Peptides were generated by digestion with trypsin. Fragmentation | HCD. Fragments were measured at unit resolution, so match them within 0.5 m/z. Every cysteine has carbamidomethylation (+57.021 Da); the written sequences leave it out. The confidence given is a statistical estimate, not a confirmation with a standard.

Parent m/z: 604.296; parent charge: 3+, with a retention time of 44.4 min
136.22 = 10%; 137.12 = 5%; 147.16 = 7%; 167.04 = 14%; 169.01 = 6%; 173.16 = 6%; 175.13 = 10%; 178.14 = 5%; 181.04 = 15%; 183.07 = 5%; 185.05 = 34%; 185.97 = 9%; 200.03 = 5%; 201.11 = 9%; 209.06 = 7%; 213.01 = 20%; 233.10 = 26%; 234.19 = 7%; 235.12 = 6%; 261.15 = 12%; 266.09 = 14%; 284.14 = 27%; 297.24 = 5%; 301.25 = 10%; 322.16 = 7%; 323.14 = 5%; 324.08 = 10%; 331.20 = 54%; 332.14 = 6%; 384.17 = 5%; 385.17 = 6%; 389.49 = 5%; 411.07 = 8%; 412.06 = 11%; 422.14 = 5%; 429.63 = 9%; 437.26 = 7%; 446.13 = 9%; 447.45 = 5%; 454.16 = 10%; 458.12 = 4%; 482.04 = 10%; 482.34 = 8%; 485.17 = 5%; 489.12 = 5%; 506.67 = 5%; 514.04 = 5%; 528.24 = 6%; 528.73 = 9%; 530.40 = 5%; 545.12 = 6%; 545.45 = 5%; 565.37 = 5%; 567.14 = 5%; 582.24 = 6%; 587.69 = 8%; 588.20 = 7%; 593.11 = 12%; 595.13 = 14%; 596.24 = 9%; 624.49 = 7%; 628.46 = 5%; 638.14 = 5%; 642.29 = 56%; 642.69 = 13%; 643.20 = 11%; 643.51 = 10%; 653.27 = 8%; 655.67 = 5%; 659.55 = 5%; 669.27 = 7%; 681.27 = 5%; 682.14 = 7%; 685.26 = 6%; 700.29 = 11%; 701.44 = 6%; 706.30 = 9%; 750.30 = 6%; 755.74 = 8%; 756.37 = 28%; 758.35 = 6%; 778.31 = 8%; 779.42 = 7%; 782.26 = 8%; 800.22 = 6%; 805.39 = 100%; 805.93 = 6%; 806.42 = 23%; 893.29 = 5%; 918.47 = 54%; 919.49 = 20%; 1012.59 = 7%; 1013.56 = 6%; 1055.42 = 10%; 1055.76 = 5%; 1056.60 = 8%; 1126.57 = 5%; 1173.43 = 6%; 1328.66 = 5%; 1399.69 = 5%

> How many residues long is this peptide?
Peptide length = 17 residues.

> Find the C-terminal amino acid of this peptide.
The residue is arginine (R).

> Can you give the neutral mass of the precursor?
1809.866 Da, calculated as (m/z − 1.00728) × 3.

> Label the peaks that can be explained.
175.13 (y1) | 331.20 (y3) | 446.13 (y4) | 642.29 (y6) | 805.39 (y7) | 918.47 (y8) | 1055.42 (y9) | 528.73 (y9++) | 1126.57 (y10) | 1328.66 (y12) | 1399.69 (y13) | 700.29 (y13++) | 213.01 (b2) | 284.14 (b3) | 412.06 (b4) | 685.26 (b7) | 756.37 (b8) | 893.29 (b9) | 266.09 (b3-H2O) | 185.05 (a2) | 384.17 (a4) | 919.49 (y8 isotope)

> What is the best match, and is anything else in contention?
DPAQASDAHIYPVDVGR (99%)

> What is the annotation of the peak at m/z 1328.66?
The m/z 1328.66 peak is y12, meaning the last 12 residues (SDAHIYPVDVGR), charge 1+.

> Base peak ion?
m/z 805.39 represents y7, namely the last 7 residues (YPVDVGR), charge 1+.

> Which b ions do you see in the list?
b2, b3, b4, b7, b8 and b9.